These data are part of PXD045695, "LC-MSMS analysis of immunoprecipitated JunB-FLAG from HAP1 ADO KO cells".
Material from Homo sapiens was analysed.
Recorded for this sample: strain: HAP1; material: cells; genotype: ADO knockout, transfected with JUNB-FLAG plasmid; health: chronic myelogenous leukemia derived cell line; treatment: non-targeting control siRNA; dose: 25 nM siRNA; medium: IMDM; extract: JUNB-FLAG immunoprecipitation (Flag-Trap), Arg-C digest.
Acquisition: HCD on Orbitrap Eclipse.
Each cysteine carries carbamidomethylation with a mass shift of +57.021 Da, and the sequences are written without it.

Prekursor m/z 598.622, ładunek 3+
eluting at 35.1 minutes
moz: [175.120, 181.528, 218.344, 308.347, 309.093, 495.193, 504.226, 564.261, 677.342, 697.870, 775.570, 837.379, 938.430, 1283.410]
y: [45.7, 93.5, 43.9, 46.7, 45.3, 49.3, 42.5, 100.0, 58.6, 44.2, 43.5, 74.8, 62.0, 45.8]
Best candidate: GQRWTVQTCLTCQR, 90%
Modifications: only the fixed ones | Monoisotopic mass: 1792.8461 Da | Matched intensity: 43% | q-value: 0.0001 | Protein match: Ribonuclease P protein subunit p21 (RPP21, Q9H633) | Protein positions: 84-97 | Taxon: Homo sapiens | Measured neutral mass: 1792.844 Da
Interpreted peaks:
m/z 175.120: y1
m/z 564.261: y4
m/z 677.342: y5
m/z 837.379: y6
m/z 938.430: y7